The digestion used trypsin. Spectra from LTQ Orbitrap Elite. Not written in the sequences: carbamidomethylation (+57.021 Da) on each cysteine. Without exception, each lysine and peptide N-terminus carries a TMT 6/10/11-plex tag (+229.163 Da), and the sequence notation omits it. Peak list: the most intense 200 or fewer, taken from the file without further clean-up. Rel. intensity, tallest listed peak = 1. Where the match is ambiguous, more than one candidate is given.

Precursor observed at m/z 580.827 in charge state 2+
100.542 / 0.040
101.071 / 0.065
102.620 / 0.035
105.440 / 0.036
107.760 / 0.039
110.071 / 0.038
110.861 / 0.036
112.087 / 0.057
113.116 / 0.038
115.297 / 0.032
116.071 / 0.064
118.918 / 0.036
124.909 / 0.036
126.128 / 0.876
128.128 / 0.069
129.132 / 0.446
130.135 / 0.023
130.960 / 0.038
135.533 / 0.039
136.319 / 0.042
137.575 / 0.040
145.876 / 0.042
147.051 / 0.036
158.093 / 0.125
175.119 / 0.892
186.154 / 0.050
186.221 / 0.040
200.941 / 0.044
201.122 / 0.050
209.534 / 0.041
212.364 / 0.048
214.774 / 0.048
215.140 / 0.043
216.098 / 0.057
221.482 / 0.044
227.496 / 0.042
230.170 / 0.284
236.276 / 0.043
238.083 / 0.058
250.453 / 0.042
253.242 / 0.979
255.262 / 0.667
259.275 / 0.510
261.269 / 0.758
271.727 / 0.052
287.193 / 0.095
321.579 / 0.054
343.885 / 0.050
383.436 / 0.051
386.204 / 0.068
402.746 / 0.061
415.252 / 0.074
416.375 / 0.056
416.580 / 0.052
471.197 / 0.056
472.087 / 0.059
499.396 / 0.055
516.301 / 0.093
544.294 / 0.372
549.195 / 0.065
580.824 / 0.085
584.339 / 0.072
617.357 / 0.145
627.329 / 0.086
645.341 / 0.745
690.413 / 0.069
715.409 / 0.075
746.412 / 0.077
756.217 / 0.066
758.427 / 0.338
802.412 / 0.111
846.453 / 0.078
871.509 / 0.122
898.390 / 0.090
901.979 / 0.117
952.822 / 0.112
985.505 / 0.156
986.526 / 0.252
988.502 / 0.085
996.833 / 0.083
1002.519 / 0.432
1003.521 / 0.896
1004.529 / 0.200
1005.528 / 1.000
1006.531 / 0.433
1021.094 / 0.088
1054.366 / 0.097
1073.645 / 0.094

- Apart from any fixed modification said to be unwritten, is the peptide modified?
  No.

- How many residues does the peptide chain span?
  Length: 8 residues.

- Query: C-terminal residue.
  Arginine (R)

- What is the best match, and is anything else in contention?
  1) GQETILDR (confidence 99%)

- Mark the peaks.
  101.07 -> immonium Q, 112.09 -> immonium R-NH3, 126.13 -> reporter ion, 128.13 -> reporter ion, 129.13 -> reporter ion, 130.14 -> reporter ion, 158.09 -> y1-NH3, 175.12 -> y1, 230.17 -> tag ion, 287.19 -> b1, 386.20 -> y3-NH3, 415.25 -> b2, 516.30 -> a3, 544.29 -> b3, 580.82 -> p++, 617.36 -> y5, 627.33 -> b4-H2O, 645.34 -> b4, 746.41 -> y6, 758.43 -> b5, 871.51 -> b6

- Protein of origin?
  Protein FAM161A (MGAL_10B076631, A0A8B6CW84), residues 159 to 166.

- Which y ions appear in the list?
  y1, y5 and y6.

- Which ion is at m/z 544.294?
  That's b3 at m/z 544.294, in other words the first 3 residues (GQE), charge 1+.

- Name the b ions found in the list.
  b1, b2, b3, b4, b5 and b6.